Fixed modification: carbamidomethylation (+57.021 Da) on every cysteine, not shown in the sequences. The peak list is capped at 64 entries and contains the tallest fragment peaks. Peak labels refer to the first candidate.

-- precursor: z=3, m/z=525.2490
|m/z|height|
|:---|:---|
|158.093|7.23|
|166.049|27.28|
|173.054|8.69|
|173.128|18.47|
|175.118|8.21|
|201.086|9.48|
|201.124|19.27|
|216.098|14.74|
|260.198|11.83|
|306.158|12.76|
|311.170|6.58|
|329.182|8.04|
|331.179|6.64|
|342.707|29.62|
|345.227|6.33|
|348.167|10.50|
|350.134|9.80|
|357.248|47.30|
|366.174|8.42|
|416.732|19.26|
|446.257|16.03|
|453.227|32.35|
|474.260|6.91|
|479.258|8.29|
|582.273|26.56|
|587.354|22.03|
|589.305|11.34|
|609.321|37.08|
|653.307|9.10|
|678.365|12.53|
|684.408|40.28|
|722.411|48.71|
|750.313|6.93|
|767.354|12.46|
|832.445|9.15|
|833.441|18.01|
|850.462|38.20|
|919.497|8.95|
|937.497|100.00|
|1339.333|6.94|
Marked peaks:
175.118 → y1 +R
306.158 → y2 +M
453.227 → y3 +F
582.273 → y4 +E
653.307 → y5 +A
767.354 → y6 +N
366.174 → b3 +EVH
479.258 → b4 +I
678.365 → b6 +QA
158.093 → y1-NH3
750.313 → y6-NH3
348.167 → b3-H2O
589.305 → b5-H2O
201.124 → a2
Top candidate: EVHIQAENAEFMR
Chance of being right: 99%
Competing matches: none found
Mods: none | Calculated monoisotopic mass: 1572.7355 Da | Precursor mass error: -6.5 ppm | Matched intensity: 24% | Cleavages seen: 9 of 12 | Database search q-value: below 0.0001 | Protein: Heme oxygenase (Hmox1, G3IAI6)
Apparently also in the isolation window: ISQLYGELK/2 at m/z 525.80, with y2 260.198, b3 329.182, y4 446.257, y5 609.321, y6 722.411, y7 850.462, y8 937.497

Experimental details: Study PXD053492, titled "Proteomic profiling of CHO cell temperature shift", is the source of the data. Organism(s): Cricetulus griseus. Recorded for this sample: strain: CHO-K1 (monoclonal antibody producing); material: cells; medium: SFM-II; treatment: 37 °C (no shift). The protease used was trypsin. Spectra were acquired by HCD fragmentation; the instrument was Orbitrap Eclipse.